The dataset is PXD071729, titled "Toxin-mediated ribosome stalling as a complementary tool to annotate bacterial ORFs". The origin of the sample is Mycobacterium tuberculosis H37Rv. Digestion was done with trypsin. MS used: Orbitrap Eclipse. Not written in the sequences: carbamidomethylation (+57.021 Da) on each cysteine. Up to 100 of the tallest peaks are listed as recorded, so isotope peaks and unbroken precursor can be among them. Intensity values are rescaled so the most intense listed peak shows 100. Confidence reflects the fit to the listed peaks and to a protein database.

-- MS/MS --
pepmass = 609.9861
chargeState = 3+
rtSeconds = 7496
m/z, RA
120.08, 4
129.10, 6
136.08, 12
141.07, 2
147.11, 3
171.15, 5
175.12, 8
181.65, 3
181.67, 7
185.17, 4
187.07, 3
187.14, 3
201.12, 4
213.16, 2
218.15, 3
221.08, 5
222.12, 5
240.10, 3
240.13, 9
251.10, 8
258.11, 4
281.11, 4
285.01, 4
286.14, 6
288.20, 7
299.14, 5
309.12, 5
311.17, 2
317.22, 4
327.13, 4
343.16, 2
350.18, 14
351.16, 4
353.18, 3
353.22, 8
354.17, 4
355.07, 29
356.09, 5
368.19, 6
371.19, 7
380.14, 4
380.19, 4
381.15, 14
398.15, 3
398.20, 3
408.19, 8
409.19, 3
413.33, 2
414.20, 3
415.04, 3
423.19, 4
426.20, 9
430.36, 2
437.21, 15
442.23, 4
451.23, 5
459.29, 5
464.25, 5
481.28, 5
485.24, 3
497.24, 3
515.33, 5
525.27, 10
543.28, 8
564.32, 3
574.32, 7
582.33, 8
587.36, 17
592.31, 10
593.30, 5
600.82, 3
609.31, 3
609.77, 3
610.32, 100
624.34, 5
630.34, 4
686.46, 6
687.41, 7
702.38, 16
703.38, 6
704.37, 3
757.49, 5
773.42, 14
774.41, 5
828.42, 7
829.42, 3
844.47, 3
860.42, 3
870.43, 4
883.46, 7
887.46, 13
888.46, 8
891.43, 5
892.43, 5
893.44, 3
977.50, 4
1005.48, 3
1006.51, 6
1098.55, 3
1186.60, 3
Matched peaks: y1 +K 147.11 | y2 +A 218.15 | y3 +V 317.22 | y5 +AA 459.29 | y7 +GA 587.36 | y8 +D 702.38 | y9 +A 773.42 | y10 +N 887.46 | y13 +ADI 1186.60 | b2 +EG 187.07 | b3 +A 258.11 | b6 +SVV 543.28 | b9 +VAD 828.42 | y1-H2O 129.10 | y2-NH3 201.12 | y10-NH3 870.43 | y12-NH3 1098.55 | b3-H2O 240.10 | b4-H2O 327.13 | b5-H2O 426.20 | b6-H2O 525.27 | b7-H2O 624.34 | internal VAD 286.14 | internal DIN 343.16 | internal ADIN 414.20 | y8 13C 703.38 | b9 13C 829.42 | y10 13C 888.46
Ranking:
#1 EGASVVVADINADGAAAVAK | 99%
PTMs: none
Formula: C77H130N22O29
Calculated mass: 1826.9374 Da
Precursor mass error: -0.5 ppm
Intensity explained: 26%
Cleavages seen: 13 of 19
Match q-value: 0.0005
Protein: Uncharacterized oxidoreductase Rv0769 (Rv0769, P9WGQ9)
Residues: 27-46
Protein's organism: Mycobacterium tuberculosis
Order not fixed by the main ion series: E1-G2, S4-V6, A8-D9, G14-A15